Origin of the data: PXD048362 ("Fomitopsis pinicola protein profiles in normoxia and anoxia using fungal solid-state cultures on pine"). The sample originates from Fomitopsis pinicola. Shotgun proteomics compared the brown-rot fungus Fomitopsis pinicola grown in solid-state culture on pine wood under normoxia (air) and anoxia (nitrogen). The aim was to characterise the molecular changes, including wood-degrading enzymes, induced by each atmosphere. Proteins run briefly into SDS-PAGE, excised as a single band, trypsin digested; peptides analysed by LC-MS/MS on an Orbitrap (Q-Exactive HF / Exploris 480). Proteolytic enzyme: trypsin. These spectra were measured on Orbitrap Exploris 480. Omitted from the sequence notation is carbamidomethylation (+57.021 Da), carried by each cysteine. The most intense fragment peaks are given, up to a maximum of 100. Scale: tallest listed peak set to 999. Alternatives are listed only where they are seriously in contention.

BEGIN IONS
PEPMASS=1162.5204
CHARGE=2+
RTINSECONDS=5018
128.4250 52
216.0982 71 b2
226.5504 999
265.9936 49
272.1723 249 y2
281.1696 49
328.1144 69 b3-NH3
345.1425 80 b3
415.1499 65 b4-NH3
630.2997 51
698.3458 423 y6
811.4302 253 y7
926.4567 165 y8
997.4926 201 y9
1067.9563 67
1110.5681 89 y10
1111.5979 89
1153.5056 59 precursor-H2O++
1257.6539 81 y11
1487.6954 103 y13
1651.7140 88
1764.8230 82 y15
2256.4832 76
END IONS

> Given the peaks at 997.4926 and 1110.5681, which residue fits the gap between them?
Peak-to-peak difference 113.0755; matches leucine or isoleucine (L/I), residue mass 113.0841.

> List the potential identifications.
QSESQNYDDFLADLPEAEPR, probability 0.99

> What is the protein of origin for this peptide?
Cofilin (FOMPIDRAFT_1024976, S8DWI5, Fomitopsis schrenkii), residues 44 to 63.

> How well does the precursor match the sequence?
Computed m/z 1162.5193, giving +0.9 ppm error.